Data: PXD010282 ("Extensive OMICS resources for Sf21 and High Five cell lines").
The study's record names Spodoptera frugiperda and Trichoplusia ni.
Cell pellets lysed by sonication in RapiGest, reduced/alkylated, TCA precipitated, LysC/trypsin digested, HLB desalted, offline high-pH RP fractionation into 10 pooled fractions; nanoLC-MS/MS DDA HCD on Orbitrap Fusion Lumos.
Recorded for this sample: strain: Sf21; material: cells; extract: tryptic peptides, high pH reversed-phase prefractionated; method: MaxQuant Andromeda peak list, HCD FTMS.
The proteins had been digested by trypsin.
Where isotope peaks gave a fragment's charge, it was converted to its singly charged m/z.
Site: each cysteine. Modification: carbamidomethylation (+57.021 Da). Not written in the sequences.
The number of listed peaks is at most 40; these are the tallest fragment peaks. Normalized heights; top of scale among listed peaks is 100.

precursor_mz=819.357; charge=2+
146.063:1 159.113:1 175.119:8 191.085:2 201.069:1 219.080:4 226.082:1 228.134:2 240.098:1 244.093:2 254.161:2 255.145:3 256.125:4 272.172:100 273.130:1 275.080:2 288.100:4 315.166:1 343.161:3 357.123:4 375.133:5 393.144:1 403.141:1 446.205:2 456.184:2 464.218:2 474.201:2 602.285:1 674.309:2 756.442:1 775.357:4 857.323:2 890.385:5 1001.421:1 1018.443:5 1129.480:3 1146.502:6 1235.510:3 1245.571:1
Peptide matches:
1. MSSSVQQDTSEADPR (very strong)
Modified residues: none
Molecular formula: C63H104N20O29S
Bonds covered: 9 of 14
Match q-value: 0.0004
Measured neutral mass: 1636.699 Da
Stretches of unproven order: M1-S2, S10-D13
Peak annotations: 175.119: y1 | 191.085: a2 | 201.069: b2-H2O | 219.080: b2 | 228.134: internal VQ | 244.093: internal QD | 254.161: y2-H2O | 255.145: y2-NH3 | 272.172: y2 | 288.100: b3-H2O | 315.166: internal SVQ | 375.133: b4-H2O | 393.144: b4 | 474.201: b5-H2O | 674.309: y6 | 775.357: y7 | 890.385: y8 | 1001.421: y9-NH3 | 1018.443: y9 | 1129.480: y10-NH3 | 1146.502: y10 | 1245.571: y11